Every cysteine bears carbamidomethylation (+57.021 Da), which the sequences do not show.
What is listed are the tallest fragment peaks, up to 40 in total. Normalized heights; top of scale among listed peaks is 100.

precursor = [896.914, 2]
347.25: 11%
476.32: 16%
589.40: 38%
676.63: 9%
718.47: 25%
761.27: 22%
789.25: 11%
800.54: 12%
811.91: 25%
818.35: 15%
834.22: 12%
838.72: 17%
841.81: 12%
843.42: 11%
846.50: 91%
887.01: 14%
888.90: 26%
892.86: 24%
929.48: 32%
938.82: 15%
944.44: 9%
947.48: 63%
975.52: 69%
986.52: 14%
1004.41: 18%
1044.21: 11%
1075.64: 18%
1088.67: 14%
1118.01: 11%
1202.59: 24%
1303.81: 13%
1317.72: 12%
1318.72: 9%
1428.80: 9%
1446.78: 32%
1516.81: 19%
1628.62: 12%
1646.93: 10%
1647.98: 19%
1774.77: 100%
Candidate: GLTCCLLEGAELEAEK [high]
Mods: only the fixed ones; Formula: C74H125N19O28S2; Calculated monoisotopic mass: 1791.8383 Da; Share of listed intensity explained: 58%; Backbone bonds with an ion: 10 of 15; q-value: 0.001; Taxon: Desulfonema magnum; Neutral mass: 1791.813 Da; Order not shown by the fragments: G1-L2, T3-L6, A14-E15
Fragment assignments: [(347.25, "y(3)"), (476.32, "y(4)"), (589.40, "y(5)"), (718.47, "y(6)"), (846.50, "y(8)"), (975.52, "y(9)"), (1088.67, "y(10)"), (811.91, "y(14) 2+"), (818.35, "b(7)"), (947.48, "b(8)"), (1004.41, "b(9)"), (1075.64, "b(10)"), (1317.72, "b(12)"), (1446.78, "b(13)"), (1646.93, "b(15)"), (800.54, "b(7)-H2O"), (929.48, "b(8)-H2O"), (986.52, "b(9)-H2O"), (1428.80, "b(13)-H2O"), (1318.72, "b(12) iso1")]

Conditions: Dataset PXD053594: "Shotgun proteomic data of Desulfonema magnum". Source species: Desulfonema magnum str. Montpellier. Recorded for this sample: material: cells; medium: succinate; extract: whole-cell lysate, in-solution tryptic digest (shotgun). Digestion enzyme: trypsin. MS/MS acquired on Bruker Daltonics amaZon series. MS2 resolution: low (0.5 m/z tolerance).